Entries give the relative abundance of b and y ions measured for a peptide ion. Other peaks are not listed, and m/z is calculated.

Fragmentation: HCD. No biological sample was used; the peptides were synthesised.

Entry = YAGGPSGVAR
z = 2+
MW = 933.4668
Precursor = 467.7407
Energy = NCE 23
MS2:
235.108 <41> <b2>, 246.156 <2> <y2>, 292.129 <7> <b3>, 293.669 <6> <y6++>, 322.180 <2> <y7++>,
349.151 <9> <b4>, 350.690 <6> <y8++>, 386.209 <6> <y9++>, 402.246 <4> <y4>, 489.278 <2> <y5>,
586.331 <24> <y6>, 643.352 <11> <y7>, 700.374 <100> <y8>, 771.411 <20> <y9>

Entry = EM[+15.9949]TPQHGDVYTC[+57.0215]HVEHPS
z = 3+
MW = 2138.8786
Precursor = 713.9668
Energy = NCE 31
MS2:
203.103 <100> <y2>, 277.085 <18> <b2>, 340.162 <9> <y3>, 353.169 <5> <y6++>, 378.133 <7> <b3>,
433.185 <4> <y7++>, 456.679 <2> <b8++>, 469.204 <8> <y4>, 483.709 <6> <y8++>, 506.214 <2> <b9++>,
565.240 <6> <y9++>, 568.273 <9> <y5>, 614.774 <6> <y10++>, 672.288 <1> <y11++>, 700.799 <7> <y12++>,
705.331 <14> <y6>, 769.328 <14> <y13++>, 786.814 <4> <b13++>, 836.348 <4> <b14++>, 865.362 <8> <y7>,
881.884 <17> <y15++>, 900.869 <6> <b15++>, 912.352 <4> <b8>, 932.408 <9> <y16++>, 966.410 <10> <y8>,
1011.420 <5> <b9>, 1129.473 <4> <y9>, 1174.483 <2> <b10>, 1400.590 <2> <y12>, 1537.649 <1> <y13>

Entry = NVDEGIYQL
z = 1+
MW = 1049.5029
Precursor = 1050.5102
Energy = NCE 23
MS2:
214.119 <3> <b2>, 260.160 <7> <y2>, 329.146 <4> <b3>, 423.224 <25> <y3>, 458.188 <9> <b4>,
515.210 <31> <b5>, 536.308 <3> <y4>, 593.329 <11> <y5>, 628.294 <100> <b6>, 722.372 <11> <y6>,
791.357 <58> <b7>, 837.399 <17> <y7>, 919.416 <49> <b8>